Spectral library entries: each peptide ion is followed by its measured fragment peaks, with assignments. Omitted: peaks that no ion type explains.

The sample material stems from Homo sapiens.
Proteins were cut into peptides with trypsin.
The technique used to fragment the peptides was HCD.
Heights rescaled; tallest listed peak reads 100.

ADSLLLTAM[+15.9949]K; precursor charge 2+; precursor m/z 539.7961
(129.102 35) = y1-H2O
(130.086 9) = y1-NH3
(147.113 18) = y1
(159.077 28) = a2
(187.072 57) = b2
(230.150 25) = y2-CH4SO
(256.093 64) = b3-H2O
(274.104 55) = b3
(294.148 28) = y2
(301.187 11) = y3-CH4SO
(314.207 11) = int SLL
(359.192 11) = a4
(365.187 30) = y3
(369.178 35) = b4-H2O
(387.187 14) = b4
(402.237 58) = y4-CH4SO
(466.233 82) = y4
(515.322 58) = y5-CH4SO
(561.310 15) = y5-H2O
(579.318 100) = y5
(628.402 70) = y6-CH4SO
(692.401 94) = y6
(828.523 33) = y8-CH4SO
(892.523 12) = y8
Match probability: 99%